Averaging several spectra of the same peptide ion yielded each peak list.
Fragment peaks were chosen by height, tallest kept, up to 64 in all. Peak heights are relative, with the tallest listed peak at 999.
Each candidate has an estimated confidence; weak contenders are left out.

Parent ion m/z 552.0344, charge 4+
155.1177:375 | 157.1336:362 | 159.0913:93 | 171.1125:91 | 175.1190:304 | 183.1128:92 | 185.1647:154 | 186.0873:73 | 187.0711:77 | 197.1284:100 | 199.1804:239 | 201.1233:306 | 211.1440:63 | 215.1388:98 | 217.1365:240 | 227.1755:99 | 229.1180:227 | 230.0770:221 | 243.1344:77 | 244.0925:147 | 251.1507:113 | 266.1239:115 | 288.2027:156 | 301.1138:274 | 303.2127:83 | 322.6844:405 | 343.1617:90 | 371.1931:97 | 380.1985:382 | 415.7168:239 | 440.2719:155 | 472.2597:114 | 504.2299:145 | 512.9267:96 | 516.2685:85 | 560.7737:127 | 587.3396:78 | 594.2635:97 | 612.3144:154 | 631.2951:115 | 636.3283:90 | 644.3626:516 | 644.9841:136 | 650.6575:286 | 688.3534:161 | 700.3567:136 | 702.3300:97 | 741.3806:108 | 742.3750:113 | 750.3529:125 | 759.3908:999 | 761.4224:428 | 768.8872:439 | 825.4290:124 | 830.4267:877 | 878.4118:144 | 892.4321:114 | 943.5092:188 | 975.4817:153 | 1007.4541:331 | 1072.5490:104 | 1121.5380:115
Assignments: int. NA 186.09; int. AN[Deamidated] 187.07; int. ID-CO 201.12; int. EL-CO 215.14; int. ID 229.12; int. DN 230.08; int. EL 243.13; int. AN[Deamidated]G 244.09; int. IH 251.15; int. HQ 266.12; int. DNA 301.11; y2 303.21; y5 2+ 322.68; int. IDN 343.16; b4 371.19; y6 2+ 380.20; y7 2+ 415.72; y3 440.27; y8 2+ 472.26; y13 3+ 512.93; y4 587.34; y16 3+ 612.31; y11 2+ 636.33; y5 644.36; y17 3+ 650.66; b13 2+ 688.35; y12 2+ 700.36; y6 759.39; y13 2+ 768.89; y14 2+ 825.43; y7 830.43; y8 943.51; y17 2+ 975.48; y9 1072.55
Proposed sequence: AAIDNAIHQAQELAN[Deamidated]GFHRK
Probability correct: 99%
Matched intensity: 62%
Source protein: Uncharacterized protein YggE (yggE, P0ADS6)
Residues the ladder does not order: A1-I3, N5-A6, A10-Q11, R19-K20

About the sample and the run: Taxon: Escherichia coli. Method used for fragmentation: HCD.